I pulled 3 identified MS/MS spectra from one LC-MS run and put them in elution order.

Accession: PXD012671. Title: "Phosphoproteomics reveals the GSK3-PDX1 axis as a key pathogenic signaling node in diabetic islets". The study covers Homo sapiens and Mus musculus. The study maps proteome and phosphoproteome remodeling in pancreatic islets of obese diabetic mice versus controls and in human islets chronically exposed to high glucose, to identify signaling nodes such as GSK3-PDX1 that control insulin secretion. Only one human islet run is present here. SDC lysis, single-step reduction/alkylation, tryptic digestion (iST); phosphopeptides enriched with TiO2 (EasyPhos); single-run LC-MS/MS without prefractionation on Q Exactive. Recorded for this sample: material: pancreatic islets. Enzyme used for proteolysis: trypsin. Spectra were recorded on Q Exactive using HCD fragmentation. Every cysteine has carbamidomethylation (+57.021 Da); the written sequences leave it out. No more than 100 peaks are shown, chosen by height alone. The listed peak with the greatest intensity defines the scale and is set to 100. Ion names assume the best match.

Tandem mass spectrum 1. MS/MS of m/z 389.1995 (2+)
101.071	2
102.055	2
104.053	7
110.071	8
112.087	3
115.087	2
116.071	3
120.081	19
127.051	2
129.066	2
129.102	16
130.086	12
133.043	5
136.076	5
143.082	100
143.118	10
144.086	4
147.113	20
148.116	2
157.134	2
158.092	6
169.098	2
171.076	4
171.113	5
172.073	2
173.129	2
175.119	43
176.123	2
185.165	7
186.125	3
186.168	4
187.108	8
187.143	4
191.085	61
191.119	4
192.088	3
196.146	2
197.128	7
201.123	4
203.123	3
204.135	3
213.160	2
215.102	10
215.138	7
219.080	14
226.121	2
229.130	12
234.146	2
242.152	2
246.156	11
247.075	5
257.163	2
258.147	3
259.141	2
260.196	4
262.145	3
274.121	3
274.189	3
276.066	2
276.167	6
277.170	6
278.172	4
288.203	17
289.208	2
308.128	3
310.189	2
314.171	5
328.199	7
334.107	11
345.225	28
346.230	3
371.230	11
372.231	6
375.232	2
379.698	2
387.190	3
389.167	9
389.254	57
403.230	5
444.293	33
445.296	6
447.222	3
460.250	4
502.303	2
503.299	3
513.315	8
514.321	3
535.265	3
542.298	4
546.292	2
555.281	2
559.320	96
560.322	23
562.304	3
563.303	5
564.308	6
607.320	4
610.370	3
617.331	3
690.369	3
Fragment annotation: 104.053 [imm(M)], 112.087 [imm(R-NH3)], 143.118 [VA-CO internal], 158.092 [y1-NH3], 171.113 [VA internal], 175.119 [y1], 176.123 [y1+i], 187.108 [DV-CO internal], 191.085 [a2], 192.088 [a2+i], 215.102 [DV internal], 219.080 [b2], 229.130 [y2-NH3], 246.156 [y2], 247.075 [MD internal], 314.171 [DVV internal], 328.199 [y3-NH3], 334.107 [b3], 345.225 [y3], 346.230 [y3+i], 444.293 [y4], 445.296 [y4+i], 542.298 [y5-NH3], 559.320 [y5], 560.322 [y5+i]
Leading candidate: SMDVVAR, secure

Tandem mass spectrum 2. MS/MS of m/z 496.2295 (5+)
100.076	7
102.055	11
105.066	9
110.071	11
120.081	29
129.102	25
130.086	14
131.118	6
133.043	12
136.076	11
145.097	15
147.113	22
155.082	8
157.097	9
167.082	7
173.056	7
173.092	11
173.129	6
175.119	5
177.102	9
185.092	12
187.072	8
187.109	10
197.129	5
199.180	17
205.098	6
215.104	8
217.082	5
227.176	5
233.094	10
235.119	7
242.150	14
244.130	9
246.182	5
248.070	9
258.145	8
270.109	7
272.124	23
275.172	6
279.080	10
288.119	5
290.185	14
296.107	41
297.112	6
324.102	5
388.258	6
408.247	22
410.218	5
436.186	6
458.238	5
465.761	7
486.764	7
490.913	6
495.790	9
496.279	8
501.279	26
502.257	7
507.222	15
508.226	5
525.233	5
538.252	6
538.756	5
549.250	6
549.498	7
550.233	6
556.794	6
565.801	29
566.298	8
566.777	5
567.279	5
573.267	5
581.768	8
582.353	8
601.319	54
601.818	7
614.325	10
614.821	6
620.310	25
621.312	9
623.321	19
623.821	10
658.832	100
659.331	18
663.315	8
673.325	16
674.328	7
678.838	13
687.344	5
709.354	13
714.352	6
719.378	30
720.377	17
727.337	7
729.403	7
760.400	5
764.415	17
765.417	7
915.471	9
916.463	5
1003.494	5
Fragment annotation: 102.055 [imm(E)], 110.071 [imm(H)], 120.081 [imm(F)], 129.102 [y1-H2O], 130.086 [y1-NH3], 147.113 [y1], 197.129 [b2], 258.145 [y2-H2O], 573.267 [y10^2], 727.337 [y6]
Leading candidate: VPSPHETKPDEDAEAFENHAEK, probable

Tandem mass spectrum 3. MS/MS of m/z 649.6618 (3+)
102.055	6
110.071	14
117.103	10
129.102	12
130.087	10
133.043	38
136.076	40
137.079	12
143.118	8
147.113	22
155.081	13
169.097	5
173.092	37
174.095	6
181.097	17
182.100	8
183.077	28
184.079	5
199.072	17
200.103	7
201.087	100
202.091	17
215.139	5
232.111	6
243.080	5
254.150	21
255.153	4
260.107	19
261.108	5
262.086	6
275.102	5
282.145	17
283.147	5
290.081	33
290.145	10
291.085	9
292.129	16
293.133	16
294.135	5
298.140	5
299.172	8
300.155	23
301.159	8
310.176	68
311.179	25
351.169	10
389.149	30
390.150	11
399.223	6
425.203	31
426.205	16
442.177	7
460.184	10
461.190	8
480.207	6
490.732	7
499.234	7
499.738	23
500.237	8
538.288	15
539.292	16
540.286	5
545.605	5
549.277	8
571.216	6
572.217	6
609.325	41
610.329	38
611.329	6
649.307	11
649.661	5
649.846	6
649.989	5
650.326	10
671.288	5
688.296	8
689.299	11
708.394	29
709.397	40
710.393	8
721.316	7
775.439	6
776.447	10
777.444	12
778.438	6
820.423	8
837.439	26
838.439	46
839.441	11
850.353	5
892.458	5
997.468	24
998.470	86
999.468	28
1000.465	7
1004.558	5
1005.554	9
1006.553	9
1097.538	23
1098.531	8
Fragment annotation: 102.055 [imm(E)], 110.071 [imm(H)], 183.077 [b2-NH3], 184.079 [b2-NH3+i], 200.103 [b2], 290.145 [y2], 545.605 [y15^3], 649.661 [parent^3], 649.989 [parent^3+i], 650.326 [parent^3+2i], 721.316 [y7], 820.423 [b16-H2O^2], 850.353 [y8]
Leading candidate: AQLHVQGLLHEAGSTDDR, probable